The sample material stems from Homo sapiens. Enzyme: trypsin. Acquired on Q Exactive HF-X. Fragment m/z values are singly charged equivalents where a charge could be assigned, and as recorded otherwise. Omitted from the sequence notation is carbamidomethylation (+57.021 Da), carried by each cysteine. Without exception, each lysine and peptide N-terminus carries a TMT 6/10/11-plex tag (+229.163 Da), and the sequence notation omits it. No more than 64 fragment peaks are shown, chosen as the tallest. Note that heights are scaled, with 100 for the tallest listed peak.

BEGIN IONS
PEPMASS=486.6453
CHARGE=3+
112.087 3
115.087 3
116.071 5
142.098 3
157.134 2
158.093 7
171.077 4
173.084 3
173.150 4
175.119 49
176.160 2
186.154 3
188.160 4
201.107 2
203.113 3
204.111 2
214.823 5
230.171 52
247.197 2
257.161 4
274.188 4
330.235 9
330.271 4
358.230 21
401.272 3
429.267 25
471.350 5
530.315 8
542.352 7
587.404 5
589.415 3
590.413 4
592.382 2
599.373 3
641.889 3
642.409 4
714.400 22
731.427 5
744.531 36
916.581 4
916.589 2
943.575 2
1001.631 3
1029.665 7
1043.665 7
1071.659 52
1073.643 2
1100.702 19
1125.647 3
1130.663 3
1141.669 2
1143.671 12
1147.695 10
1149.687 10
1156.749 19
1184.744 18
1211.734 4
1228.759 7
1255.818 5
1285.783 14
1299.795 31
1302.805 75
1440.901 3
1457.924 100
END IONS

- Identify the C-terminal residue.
  It is arginine (R).

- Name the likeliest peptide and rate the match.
  QALGDKIVR (confidence 99%)

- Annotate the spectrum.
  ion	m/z
p+	1457.924
whole tag	230.171
b6+	1071.659
y1+	175.119
y4+	744.531
b2+	429.267
b5+	714.400
b1+	358.230
y8+	1100.702
a7+	1156.749
b7+	1184.744
a1+	330.235
internal-GDK	530.315
y1-NH3+	158.093
b3+	542.352
a6+	1043.665
y7+	1029.665
y2-NH3+	257.161
y2+	274.188
y6+	916.581
b8++	642.409
immonium R-NH3	112.087
b4+	599.373
a2+	401.272

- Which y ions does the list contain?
  y1, y2, y4, y6, y7 and y8.

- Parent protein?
  Ubiquitin carboxyl-terminal hydrolase 10 (USP10, Q14694), residues 483 to 491.